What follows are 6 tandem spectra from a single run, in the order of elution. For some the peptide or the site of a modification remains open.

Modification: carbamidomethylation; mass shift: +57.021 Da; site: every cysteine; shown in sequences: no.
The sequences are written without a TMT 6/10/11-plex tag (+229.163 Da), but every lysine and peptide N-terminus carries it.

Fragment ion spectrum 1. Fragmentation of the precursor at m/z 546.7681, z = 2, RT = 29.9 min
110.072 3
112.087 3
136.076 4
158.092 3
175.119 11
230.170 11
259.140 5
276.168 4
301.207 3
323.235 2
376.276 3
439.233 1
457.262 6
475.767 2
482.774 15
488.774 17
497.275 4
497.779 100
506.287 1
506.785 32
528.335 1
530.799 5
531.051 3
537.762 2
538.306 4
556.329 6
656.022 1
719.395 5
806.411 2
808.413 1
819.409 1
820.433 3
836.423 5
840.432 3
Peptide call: ASS(ph)VYTR
Estimated confidence: low
Close rivals: AS(ph)SVYTR (low)
What each peak is (best match):
* 175.119 = y1+
* 276.168 = y2+
* 439.233 = y3+
* 538.306 = y4+
* 301.207 = b1+
* 158.092 = y1-NH3+
* 259.140 = y2-NH3+
* 457.262 = b3-H3PO4+
* 556.329 = b4-H3PO4+
* 719.395 = b5-H3PO4+
* 820.433 = b6-H3PO4+
* 497.779 = prec-H3PO4++
* 537.762 = prec-H2O++
* 112.087 = immonium R-NH3
* 136.076 = immonium Y
* 230.170 = cleaved tag

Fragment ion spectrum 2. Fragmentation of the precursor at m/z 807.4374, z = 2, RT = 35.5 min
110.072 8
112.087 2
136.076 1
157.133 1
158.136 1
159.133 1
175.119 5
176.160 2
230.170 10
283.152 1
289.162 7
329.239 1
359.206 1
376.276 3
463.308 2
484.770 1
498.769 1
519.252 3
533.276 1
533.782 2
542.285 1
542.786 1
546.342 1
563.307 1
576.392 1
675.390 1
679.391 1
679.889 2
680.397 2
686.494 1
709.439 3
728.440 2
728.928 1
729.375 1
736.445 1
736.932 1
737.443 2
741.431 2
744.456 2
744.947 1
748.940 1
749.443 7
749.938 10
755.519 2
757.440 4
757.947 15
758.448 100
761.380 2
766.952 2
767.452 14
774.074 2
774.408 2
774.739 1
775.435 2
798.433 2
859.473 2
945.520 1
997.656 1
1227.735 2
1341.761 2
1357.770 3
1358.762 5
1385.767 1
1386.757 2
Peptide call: VKS(ph)LETENR
Estimated confidence: very high
What each peak is:
* 175.119 = y1+
* 289.162 = y2+
* 519.252 = y4+
* 761.380 = y6+
* 329.239 = b1+
* 686.494 = b2+
* 755.519 = b3-H3PO4+
* 1227.735 = b7-H3PO4+
* 758.448 = prec-H3PO4++
* 798.433 = prec-H2O++
* 112.087 = immonium R-NH3
* 230.170 = cleaved tag

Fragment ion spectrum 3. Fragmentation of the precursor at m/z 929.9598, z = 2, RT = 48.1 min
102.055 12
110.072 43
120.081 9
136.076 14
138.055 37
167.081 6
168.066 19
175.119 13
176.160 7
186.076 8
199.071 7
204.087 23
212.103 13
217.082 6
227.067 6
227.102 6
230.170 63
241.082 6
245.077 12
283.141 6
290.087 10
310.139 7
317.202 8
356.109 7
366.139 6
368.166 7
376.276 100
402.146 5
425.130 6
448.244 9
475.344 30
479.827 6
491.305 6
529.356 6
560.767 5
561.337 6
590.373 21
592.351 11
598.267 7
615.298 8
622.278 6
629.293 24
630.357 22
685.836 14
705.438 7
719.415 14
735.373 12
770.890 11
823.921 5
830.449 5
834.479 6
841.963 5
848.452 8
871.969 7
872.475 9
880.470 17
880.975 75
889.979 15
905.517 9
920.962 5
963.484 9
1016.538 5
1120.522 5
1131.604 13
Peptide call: SMLS(ph)PSGSCGPIK
Estimated confidence: high
What each peak is:
* 376.276 = y1+
* 1131.604 = y9+
* 317.202 = b1+
* 448.244 = b2+
* 1016.538 = y8-H2O+
* 880.975 = prec-H3PO4++
* 920.962 = prec-H2O++
* 402.146 = internal SCGP
* 230.170 = cleaved tag

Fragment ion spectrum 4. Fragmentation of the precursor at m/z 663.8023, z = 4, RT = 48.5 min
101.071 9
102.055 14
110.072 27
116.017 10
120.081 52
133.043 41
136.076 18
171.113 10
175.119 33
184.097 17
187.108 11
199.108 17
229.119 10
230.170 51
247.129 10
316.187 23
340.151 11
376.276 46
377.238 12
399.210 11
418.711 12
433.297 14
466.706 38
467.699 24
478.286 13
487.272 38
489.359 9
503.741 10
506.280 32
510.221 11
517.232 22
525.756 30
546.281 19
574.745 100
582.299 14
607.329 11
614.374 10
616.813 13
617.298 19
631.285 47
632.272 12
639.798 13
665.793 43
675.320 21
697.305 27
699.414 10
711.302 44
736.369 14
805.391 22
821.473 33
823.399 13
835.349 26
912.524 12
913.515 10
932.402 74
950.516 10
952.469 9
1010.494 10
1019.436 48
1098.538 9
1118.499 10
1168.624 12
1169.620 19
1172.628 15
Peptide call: STS(ph)PHDVDLCLVSPCEFSHR
Estimated confidence: low
Close rivals: S(ph)TSPHDVDLCLVSPCEFSHR (very low); ST(ph)SPHDVDLCLVSPCEFSHR (very low)
What each peak is (best match):
* 175.119 = y1+
* 399.210 = y3+
* 546.281 = y4+
* 675.320 = y5+
* 835.349 = y6+
* 932.402 = y7+
* 466.706 = y7++
* 1019.436 = y8+
* 510.221 = y8++
* 1118.499 = y9+
* 467.699 = b6++
* 517.232 = b7++
* 574.745 = b8++
* 631.285 = b9++
* 711.302 = b10++
* 487.272 = b3-H3PO4+
* 418.711 = b6-H3PO4++
* 525.756 = b8-H3PO4++
* 582.299 = b9-H3PO4++
* 187.108 = internal VS
* 229.119 = internal DL
* 102.055 = immonium E
* 110.072 = immonium H
* 120.081 = immonium F
* 133.043 = immonium C(cam)
* 230.170 = cleaved tag

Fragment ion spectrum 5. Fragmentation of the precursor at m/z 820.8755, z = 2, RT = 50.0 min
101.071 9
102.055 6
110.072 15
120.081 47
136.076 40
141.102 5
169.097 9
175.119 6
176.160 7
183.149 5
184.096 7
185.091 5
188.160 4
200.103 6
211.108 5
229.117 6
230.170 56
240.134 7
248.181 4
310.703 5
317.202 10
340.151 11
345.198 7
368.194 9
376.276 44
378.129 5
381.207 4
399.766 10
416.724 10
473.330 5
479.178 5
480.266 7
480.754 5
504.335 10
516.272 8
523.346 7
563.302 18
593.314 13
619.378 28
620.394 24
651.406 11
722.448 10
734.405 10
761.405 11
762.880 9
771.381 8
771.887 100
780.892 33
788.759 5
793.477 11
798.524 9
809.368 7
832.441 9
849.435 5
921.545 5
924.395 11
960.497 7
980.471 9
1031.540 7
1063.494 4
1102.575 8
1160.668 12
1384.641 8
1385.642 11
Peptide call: SYT(ph)MDDGWK
Estimated confidence: very high
What each peak is:
* 376.276 = y1+
* 619.378 = y3+
* 734.405 = y4+
* 849.435 = y5+
* 980.471 = y6+
* 317.202 = b1+
* 480.266 = b2+
* 563.302 = b3-H3PO4+
* 809.368 = b5-H3PO4+
* 924.395 = b6-H3PO4+
* 771.887 = prec-H3PO4++
* 136.076 = immonium Y
* 230.170 = cleaved tag

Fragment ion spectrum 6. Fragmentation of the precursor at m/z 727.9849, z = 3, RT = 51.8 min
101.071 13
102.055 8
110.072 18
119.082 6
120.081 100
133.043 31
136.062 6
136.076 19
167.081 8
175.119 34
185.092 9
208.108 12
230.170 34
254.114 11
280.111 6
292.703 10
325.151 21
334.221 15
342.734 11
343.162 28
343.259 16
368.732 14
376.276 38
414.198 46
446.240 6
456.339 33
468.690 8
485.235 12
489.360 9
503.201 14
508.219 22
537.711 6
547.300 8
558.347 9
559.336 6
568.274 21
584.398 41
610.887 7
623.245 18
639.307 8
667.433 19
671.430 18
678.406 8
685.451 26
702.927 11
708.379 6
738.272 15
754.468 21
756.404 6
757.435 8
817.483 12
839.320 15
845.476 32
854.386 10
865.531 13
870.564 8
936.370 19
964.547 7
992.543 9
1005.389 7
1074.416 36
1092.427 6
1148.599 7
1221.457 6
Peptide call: LLQTCFSS(ph)PTDDSMDR
Estimated confidence: high
What each peak is:
* 175.119 = y1+
* 508.219 = y4+
* 623.245 = y5+
* 738.272 = y6+
* 839.320 = y7+
* 936.370 = y8+
* 468.690 = y8++
* 343.259 = b1+
* 456.339 = b2+
* 584.398 = b3+
* 685.451 = b4+
* 845.476 = b5+
* 992.543 = b6+
* 1005.389 = y9-H3PO4+
* 503.201 = y9-H3PO4++
* 1092.427 = y10-H3PO4+
* 667.433 = b4-H2O+
* 1148.599 = b8-H3PO4+
* 817.483 = a5+
* 964.547 = a6+
* 101.071 = immonium Q
* 120.081 = immonium F
* 133.043 = immonium C(cam)
* 230.170 = cleaved tag

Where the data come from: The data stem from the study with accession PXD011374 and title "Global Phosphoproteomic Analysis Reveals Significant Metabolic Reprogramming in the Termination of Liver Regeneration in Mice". Source species: Mus musculus. The sample: material: liver; extract: phosphopeptides (IMAC enrichment). The digestion used trypsin. MS/MS on Q Exactive Plus, fragmentation by HCD.